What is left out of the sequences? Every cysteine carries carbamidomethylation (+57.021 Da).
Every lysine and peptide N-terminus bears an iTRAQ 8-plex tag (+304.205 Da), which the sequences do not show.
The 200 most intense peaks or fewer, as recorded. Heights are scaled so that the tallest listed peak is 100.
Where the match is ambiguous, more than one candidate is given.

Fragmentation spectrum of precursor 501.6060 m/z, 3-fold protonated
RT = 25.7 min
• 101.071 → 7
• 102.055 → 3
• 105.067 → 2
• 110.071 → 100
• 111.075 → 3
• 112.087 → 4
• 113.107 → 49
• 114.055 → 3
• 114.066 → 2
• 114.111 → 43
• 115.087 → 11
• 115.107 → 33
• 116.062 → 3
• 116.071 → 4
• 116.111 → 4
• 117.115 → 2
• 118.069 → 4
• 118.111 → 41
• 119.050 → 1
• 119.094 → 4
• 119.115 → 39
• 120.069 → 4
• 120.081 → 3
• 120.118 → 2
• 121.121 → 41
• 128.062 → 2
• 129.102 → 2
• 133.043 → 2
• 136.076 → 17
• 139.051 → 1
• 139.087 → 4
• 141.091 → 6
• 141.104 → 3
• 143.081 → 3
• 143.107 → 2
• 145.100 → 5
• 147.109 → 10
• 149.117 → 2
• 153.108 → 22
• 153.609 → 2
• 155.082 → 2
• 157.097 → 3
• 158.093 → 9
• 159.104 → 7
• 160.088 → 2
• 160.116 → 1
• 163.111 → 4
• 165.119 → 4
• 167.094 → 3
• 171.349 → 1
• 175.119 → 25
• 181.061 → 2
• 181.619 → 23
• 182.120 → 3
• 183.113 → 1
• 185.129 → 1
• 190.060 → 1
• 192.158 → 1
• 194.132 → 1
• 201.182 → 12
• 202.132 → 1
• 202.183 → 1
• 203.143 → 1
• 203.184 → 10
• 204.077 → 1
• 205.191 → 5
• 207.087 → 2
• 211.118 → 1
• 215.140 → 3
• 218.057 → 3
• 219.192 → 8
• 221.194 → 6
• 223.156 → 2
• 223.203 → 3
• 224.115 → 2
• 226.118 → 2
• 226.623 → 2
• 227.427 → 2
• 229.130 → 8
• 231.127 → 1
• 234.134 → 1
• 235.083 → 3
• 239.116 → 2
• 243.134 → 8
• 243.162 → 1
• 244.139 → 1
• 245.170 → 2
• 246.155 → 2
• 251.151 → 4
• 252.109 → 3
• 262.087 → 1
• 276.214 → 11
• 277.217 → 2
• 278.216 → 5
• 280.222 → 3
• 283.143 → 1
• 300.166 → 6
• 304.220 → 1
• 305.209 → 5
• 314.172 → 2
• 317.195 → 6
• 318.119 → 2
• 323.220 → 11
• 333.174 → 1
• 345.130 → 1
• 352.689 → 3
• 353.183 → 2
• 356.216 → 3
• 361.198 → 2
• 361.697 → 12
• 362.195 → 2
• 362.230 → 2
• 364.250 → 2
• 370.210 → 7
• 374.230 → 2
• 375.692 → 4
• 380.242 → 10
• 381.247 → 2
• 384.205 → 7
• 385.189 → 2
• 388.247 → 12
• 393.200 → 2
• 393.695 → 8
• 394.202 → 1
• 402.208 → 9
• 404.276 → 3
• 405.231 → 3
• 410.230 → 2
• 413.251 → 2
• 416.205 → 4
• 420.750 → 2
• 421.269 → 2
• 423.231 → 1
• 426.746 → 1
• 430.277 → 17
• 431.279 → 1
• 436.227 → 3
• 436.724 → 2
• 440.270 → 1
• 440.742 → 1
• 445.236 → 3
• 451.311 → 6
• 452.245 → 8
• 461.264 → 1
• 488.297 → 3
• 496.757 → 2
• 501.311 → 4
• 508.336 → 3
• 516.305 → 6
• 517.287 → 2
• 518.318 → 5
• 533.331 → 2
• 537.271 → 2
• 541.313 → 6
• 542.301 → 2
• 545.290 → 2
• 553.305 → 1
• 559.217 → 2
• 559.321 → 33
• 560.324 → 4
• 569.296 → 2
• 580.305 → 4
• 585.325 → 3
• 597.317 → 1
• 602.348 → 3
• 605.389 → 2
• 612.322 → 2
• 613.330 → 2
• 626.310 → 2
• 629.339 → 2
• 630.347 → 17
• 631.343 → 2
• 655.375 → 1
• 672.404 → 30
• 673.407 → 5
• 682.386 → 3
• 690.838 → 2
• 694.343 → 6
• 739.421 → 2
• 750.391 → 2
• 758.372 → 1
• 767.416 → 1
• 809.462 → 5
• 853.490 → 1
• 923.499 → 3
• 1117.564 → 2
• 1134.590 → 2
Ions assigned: 101.07 Q immonium | 102.06 E immonium | 110.07 H immonium | 111.08 H immonium M+1 | 112.09 R-17 immonium | 113.11 tag reporter | 114.11 tag reporter | 115.09 internal-AA-28 | 115.11 tag reporter | 116.11 tag reporter | 117.12 tag reporter | 118.11 tag reporter | 119.12 tag reporter | 120.12 tag reporter | 121.12 tag reporter | 143.08 internal-AA | 158.09 y1-17 | 175.12 y1 | 185.13 internal-LA | 215.14 internal-LE-28 | 223.16 internal-HL-28 | 224.12 internal-NH-28 | 229.13 y2-17 | 243.13 internal-LE | 244.14 internal-LE M+1 | 246.16 y2 | 251.15 internal-HL | 252.11 internal-NH | 300.17 y3-17 | 314.17 internal-ELA | 317.20 y3 | 356.22 internal-LEL | 405.23 y7^2 | 413.25 y4-17 | 416.21 b4^2 | 430.28 y4 | 431.28 y4 M+1 | 452.25 b1 | 516.31 b2-64 | 517.29 y9-18^2 | 537.27 b6^2 | 541.31 y5-18 | 542.30 y5-17 | 559.32 y5 | 560.32 y5 M+1 | 580.31 b2 | 629.34 b8^2 | 630.35 b3-64 | 655.38 y6-17 | 672.40 y6 | 673.41 y6 M+1 | 694.34 b3 | 809.46 y7 | 923.50 y8
Rank 1: M[+15.9949]QNHLELAAR (confident, 99%)
Modified residues: oxidation on M1 | Formula: C56[13C]7H107N20[15N]O19S | Calculated monoisotopic mass: 1501.7978 Da | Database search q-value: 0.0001 | Residues the ladder does not order: none

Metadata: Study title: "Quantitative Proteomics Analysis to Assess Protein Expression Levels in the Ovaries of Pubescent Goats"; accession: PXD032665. The biological material was derived from Capra hircus. Conditions of this sample: strain: Anhui white goat; material: ovary; itraq mix: prepubertal and pubertal ovaries. Proteolytic enzyme: trypsin. Spectrometer: Q Exactive HF.